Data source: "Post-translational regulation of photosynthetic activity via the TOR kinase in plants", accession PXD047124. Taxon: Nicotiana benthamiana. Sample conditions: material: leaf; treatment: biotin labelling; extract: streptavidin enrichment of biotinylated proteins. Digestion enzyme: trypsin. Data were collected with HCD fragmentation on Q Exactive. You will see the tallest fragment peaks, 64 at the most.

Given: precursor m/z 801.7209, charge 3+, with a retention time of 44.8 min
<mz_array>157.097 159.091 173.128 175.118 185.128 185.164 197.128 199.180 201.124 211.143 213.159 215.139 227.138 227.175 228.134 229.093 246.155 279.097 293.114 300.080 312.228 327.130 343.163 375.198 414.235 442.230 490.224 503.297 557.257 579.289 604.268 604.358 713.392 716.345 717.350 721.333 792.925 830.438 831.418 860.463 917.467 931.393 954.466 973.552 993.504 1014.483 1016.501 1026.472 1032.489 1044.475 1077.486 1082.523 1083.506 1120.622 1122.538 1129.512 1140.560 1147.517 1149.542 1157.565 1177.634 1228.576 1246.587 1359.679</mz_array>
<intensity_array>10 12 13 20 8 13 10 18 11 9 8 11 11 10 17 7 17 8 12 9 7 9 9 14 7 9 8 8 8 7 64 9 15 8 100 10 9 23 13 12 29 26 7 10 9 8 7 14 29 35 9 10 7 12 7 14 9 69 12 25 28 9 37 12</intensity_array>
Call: GVGDIDASTDILVDDSLLNDEAR
Estimated probability: 99%
Not ruled out: none close
Chemical formula: C99H163N27O42
Error: -1.7 ppm
Matched intensity: 67%
Backbone bonds with an ion: 16 of 22
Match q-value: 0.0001
Neutral mass: 2402.141 Da
Identified fragments: 157.10 b2 | 173.13 int SL-28 | 175.12 y1 | 185.16 int LV-28 | 199.18 int IL-28 | 201.12 int SL | 213.16 int LV | 227.18 int IL | 228.13 int LN | 246.16 y2 | 343.16 int LND | 375.20 y3 | 414.24 a5 | 442.23 b5 | 490.22 y4 | 557.26 b6 | 604.27 y5 | 717.35 y6 | 830.44 y7 | 917.47 y8 | 931.39 b10 | 1014.48 y9-18 | 1026.47 b11-18 | 1032.49 y9 | 1044.48 b11 | 1129.51 y10-18 | 1147.52 y10 | 1157.57 b12 | 1228.58 y11-18 | 1246.59 y11 | 1359.68 y12